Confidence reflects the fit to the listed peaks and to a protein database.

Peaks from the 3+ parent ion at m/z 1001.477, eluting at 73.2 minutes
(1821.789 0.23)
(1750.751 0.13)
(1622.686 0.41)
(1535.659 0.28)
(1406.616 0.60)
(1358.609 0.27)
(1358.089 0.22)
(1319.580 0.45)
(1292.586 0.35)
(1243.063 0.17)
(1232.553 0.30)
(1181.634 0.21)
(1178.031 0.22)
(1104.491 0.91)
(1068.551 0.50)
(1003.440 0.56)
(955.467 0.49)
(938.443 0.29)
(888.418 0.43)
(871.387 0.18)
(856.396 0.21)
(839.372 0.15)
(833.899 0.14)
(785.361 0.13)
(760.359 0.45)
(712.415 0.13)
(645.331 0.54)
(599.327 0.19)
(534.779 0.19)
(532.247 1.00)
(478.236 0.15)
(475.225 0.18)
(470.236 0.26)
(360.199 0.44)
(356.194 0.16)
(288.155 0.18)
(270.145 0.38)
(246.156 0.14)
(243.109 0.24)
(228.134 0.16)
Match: LNQNPSMAVLIAQSESSQTDQDLGDNAR, 0.99
Formula: C121H200N38O49S | Matched intensity: 80% | Bonds covered: 23 of 27 | From protein: Protein AF-10 (Mllt10, O54826)
Assigned peaks: 228.134: b2, 243.109: internal NQ, 246.156: y2, 356.194: b3, 360.199: y3, 470.236: b4, 475.225: y4, 532.247: y5, 645.331: y6, 760.359: y7, 785.361: b7, 839.372: b8-NH3, 856.396: b8, 871.387: y8-NH3, 888.418: y8, 938.443: b9-NH3, 955.467: b9, 1003.440: y9, 1068.551: b10, 1104.491: y10, 1181.634: b11, 1232.553: y11, 1319.580: y12, 1406.616: y13, 1535.659: y14, 1622.686: y15, 1750.751: y16, 1821.789: y17

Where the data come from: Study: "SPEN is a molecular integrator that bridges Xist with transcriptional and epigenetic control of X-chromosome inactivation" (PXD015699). The sample under study is from Mus musculus. The sample: material: nuclear extract; extract: GFP-trap immunoprecipitate. Cleaved with trypsin. Which instrument and fragmentation? Q Exactive HF-X and HCD.